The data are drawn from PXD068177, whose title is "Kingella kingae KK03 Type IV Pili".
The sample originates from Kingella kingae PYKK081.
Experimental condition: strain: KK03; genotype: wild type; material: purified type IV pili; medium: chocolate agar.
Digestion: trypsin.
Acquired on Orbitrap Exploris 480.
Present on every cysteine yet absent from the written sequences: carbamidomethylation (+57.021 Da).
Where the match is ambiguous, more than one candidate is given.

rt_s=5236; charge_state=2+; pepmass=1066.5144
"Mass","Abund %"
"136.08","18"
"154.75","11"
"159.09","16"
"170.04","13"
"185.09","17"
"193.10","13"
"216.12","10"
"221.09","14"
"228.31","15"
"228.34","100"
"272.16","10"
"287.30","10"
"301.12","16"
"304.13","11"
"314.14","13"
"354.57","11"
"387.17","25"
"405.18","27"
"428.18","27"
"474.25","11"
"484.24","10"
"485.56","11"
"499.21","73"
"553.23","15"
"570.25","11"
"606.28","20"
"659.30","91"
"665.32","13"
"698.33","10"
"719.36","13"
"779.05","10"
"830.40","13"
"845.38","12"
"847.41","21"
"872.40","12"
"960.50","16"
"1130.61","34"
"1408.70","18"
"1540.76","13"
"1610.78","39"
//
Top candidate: GYTTVAMDYGLIQLDENTK, probability 0.90
Modifications: none
Chemical formula: C93H146N22O33S
Precursor mass error: -0.0 ppm
Cleavages seen: 8 of 18
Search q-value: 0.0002
Species: Kingella kingae
Neutral mass: 2131.014 Da
Residues the ladder does not order: G1-Y2, T3-V5, A6-M7, D8-Y9, G10-L11, D15-K19
Fragment assignments:
* 136.08 = imm. Y
* 193.10 = a2
* 221.09 = b2
* 272.16 = int(TVA)
* 304.13 = b3-H2O
* 405.18 = b4-H2O
* 606.28 = y5
* 719.36 = y6
* 830.40 = y7-NH3
* 847.41 = y7
* 960.50 = y8
* 1130.61 = y10
* 1408.70 = y12
* 1610.78 = y14